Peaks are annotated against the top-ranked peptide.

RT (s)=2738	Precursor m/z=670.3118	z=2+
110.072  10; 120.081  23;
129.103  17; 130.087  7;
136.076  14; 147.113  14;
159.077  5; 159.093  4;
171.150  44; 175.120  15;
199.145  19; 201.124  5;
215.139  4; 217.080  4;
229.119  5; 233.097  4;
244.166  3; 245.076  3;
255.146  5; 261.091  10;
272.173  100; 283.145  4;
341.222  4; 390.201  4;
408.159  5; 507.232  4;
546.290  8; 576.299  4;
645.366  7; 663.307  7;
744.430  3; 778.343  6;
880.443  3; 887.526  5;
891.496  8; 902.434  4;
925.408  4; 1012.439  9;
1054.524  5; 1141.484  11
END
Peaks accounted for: 272.173 -> y2+ | 171.150 -> a2+ | 120.081 -> imm F | 199.145 -> b2+ | 175.120 -> y1+ | 1141.484 -> y9+ | 1012.439 -> y8+ | 663.307 -> y5+ | 778.343 -> y6+ | 201.124 -> internal VE-CO | 229.119 -> internal VE | 255.146 -> y2-NH3+ | 925.408 -> y7+ | 245.076 -> internal DE
Putative peptide: VVESFDEFDPR
Probability correct: 0.99
Chemical formula: C60H86N14O21 | Calculated mass: 1338.6092 Da | Error: -0.1 ppm

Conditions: The protein sample was treated with trypsin for digestion. Fragmentation was carried out by HCD.